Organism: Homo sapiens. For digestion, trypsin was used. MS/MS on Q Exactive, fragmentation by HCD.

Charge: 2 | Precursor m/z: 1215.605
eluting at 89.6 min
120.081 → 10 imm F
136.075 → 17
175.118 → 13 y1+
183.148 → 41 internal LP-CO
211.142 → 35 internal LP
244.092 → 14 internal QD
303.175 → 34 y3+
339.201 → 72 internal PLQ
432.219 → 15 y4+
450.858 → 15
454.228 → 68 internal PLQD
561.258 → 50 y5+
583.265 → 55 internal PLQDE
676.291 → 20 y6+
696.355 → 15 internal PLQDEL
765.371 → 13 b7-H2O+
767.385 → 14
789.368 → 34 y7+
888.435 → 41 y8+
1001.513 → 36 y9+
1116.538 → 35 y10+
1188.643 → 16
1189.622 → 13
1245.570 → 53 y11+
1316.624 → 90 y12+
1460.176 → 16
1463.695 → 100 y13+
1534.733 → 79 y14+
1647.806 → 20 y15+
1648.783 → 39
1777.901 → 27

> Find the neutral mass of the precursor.
The neutral mass is 2429.195 Da, from (m/z − 1.00728) × 2.

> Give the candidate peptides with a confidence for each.
* SLPLQDELAFAEDLVLDEEGAR - 99%

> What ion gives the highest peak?
At m/z 1463.695: y13+, corresponding to the last 13 residues (FAEDLVLDEEGAR), charge 1+.

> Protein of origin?
Steroid hormone receptor ERR1 (ESRRA, P11474), residues 277 to 298.